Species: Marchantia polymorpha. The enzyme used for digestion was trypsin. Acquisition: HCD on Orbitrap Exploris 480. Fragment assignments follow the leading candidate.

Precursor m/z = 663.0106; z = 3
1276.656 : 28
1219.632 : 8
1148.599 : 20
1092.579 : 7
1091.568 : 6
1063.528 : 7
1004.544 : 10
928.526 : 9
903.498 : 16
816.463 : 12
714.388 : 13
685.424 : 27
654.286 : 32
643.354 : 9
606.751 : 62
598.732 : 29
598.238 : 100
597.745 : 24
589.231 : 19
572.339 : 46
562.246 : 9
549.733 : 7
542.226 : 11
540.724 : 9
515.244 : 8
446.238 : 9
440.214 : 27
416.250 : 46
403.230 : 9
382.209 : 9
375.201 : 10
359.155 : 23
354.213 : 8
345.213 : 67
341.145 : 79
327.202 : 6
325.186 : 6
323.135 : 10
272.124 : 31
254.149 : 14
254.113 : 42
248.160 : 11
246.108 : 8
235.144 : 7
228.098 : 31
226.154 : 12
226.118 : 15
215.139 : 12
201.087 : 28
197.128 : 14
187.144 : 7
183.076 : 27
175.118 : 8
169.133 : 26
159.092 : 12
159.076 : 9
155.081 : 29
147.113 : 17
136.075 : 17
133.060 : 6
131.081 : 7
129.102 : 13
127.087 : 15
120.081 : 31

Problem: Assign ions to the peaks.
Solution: 147.113 is y1 | 248.160 is y2 | 345.213 is y3 | 416.250 is y4 | 572.339 is y6 | 685.424 is y7 | 816.463 is y8 | 903.498 is y9 | 1004.544 is y10 | 1091.568 is y11 | 1148.599 is y12 | 1219.632 is y13 | 1276.656 is y14 | 201.087 is b2 | 272.124 is b3 | 359.155 is b4 | 515.244 is b6 | 129.102 is y1-H2O | 327.202 is y3-H2O | 183.076 is b2-H2O | 254.113 is b3-H2O | 341.145 is b4-H2O | 440.214 is b5-H2O | 127.087 is int. GP-CO | 131.081 is int. SA-CO | 155.081 is int. GP | 159.076 is int. SA | 169.133 is int. PV-CO | 197.128 is int. PV | 228.098 is int. SAS-H2O | 246.108 is int. SAS | 254.149 is int. VGP | 325.186 is int. PVGA | 382.209 is int. PVGAG | 1092.579 is y11 13C

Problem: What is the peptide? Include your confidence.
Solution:
* (ac)-ASASVGPVGAGSTSMLGVAPTK [very strong]